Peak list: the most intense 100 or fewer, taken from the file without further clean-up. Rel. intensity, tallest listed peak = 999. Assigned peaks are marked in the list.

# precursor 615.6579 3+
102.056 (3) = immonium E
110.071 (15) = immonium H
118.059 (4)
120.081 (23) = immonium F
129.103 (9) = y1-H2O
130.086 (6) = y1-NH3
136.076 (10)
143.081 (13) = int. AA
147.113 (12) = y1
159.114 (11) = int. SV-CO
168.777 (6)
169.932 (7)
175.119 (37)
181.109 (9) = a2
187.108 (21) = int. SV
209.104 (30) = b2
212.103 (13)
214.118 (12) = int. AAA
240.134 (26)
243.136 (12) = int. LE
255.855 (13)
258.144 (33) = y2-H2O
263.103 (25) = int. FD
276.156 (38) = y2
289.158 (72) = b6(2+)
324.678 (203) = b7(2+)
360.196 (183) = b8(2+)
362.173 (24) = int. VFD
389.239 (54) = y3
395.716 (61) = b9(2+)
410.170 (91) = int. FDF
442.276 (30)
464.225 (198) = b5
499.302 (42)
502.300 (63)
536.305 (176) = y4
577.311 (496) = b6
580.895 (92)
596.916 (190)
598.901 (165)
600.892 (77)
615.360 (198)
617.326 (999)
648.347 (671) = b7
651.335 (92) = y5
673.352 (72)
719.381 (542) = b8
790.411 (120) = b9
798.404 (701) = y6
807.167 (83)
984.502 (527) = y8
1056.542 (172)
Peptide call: HAPSALAAAASVFDFLEK
Conf.: 0.99
Modifications: none
Calculated monoisotopic mass: 1843.9468 Da
Error: +2.7 ppm
Bonds covered: 13 of 17

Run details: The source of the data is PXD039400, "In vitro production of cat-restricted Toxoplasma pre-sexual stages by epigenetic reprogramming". The study's record names Homo sapiens and Toxoplasma gondii RH. Experimental condition: strain: RH AP2XII-1 mAID / AP2XI-2 mAID; material: infected human foreskin fibroblast cells; genotype: AP2XII-1 and AP2XI-2 conditional double knockdown (auxin-inducible degron); treatment: indole-3-acetic acid (AP2 depletion); time: 48 h; medium: DMEM with 10% fetal bovine serum. Proteolysis: trypsin. Mass spectrometer: Q Exactive HF.